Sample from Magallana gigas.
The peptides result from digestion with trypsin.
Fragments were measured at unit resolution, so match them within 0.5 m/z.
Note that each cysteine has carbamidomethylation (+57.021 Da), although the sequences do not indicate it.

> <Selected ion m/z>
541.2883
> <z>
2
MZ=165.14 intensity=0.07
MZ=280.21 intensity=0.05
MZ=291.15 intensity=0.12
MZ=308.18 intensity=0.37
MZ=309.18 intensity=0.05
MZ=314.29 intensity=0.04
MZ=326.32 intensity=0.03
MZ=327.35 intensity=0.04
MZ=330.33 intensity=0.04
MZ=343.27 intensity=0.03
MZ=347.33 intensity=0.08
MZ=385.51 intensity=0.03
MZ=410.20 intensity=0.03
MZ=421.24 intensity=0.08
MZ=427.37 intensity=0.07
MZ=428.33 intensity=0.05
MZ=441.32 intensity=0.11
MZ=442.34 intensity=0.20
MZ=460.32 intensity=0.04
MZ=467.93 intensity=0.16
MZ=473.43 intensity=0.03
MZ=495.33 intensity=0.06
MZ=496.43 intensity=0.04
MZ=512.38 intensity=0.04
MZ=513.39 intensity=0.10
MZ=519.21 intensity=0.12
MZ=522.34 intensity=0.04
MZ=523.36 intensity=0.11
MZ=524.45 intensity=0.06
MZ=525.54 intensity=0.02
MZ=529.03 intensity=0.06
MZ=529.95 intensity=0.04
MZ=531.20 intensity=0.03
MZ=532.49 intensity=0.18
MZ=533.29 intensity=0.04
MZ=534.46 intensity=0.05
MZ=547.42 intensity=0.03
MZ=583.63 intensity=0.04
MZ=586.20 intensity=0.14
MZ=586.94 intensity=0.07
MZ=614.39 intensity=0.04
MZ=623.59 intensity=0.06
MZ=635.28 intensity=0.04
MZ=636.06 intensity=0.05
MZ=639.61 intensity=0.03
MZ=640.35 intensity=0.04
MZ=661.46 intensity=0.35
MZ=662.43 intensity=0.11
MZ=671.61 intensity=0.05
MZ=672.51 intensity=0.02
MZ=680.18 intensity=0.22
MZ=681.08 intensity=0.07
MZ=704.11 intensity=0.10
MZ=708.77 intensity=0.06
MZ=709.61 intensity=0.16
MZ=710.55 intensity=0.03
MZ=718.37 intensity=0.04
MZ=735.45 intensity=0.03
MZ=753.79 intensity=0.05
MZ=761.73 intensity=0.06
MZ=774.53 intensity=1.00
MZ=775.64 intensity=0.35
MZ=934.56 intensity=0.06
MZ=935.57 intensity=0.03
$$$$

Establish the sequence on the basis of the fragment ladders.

Precursor at m/z 541.2883 and 2+, hence neutral mass 1080.562 Da.

y ladder as read from the C-terminus, with water plus a proton (19.018) as the base:
y? 347.33: +328.31 = residues not identified by this step
y? 460.32: +112.99 = L/I
y? 547.42: +87.10 = S
y? 661.46: +114.04 = N
y? 774.53: +113.07 = L/I
y? 934.56: +160.03 = C(+57.02)
Delta (MH+ - last y): 147.01 = F

Start at 1.007 (a proton) and follow the b series from the N-terminus:
b2 308.18: +307.17 = a gap that could be C(+57.02) + F, or C(+57.02) + M(+15.99)
b3 421.24: +113.06 = L/I
b? 735.45: +314.21 = a gap that could be K/Q + W
b? 935.57: +200.12 = a gap that could be A + E, or L/I + S, or T + V
Last b -> MH+ - H2O (whole peptide): 127.99 = K/Q

The steps fix FCLNSL[200.12 Da](K/Q), where a mass stands for residues that they leave open. I and L are not distinguished.

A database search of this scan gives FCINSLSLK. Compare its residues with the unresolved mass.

The gap of 200.12 is SL, calculated 200.116.
Whole peptide: calculated 1080.564 Da, measured 1080.562.

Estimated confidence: 99%
Annotated peaks:
m/z 774.53: y7
m/z 308.18: b2
m/z 775.64: y7 13C
m/z 661.46: y6
m/z 442.34: y4-H2O
m/z 532.49: precursor-H2O++
m/z 467.93: y8++
m/z 291.15: b2-NH3
m/z 662.43: y6 13C
m/z 347.33: y3
m/z 421.24: b3
m/z 934.56: y8
m/z 280.21: a2
m/z 718.37: b6-NH3
m/z 330.33: y3-NH3
m/z 460.32: y4
m/z 935.57: b8
m/z 547.42: y5
m/z 735.45: b6